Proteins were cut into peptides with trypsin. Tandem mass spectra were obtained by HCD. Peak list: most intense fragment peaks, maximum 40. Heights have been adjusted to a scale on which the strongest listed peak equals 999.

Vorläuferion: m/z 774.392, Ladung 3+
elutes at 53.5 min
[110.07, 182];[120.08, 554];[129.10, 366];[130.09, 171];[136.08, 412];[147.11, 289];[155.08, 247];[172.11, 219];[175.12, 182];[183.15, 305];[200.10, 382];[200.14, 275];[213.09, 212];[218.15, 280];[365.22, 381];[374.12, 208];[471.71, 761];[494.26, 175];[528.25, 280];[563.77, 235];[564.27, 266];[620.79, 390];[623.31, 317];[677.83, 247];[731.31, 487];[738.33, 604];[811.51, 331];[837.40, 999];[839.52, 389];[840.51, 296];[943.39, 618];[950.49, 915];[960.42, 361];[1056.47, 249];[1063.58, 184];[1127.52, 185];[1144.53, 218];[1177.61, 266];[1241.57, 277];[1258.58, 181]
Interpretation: QAYDRNPDLANLLVDEEFAK (90%)
Molecular formula: C102H157N27O35
Cleavages seen: 12 of 19
Observed mass: 2320.154 Da
Stretches of unproven order: Q1-A2, Y3-D8, L9-A10
What each peak is: imm. F = 120.08, y1-18 = 129.10, y1-17 = 130.09, imm. Y = 136.08, y1 = 147.11, a2 = 172.11, b2 = 200.10, y2-18 = 200.14, PD internal = 213.09, y2 = 218.15, y3 = 365.22, DEE internal = 374.12, b8-18^2+ = 471.71, y4 = 494.26, b9-18^2+ = 528.25, b10-18^2+ = 563.77, b10-17^2+ = 564.27, b11-18^2+ = 620.79, y5 = 623.31, b12-17^2+ = 677.83, b6-17 = 731.31, y6 = 738.33, y7 = 837.40, b8-17 = 943.39, y8 = 950.49, b8 = 960.42, b9-17 = 1056.47, y9 = 1063.58, b10-17 = 1127.52, b10 = 1144.53, y10 = 1177.61, b11-17 = 1241.57, b11 = 1258.58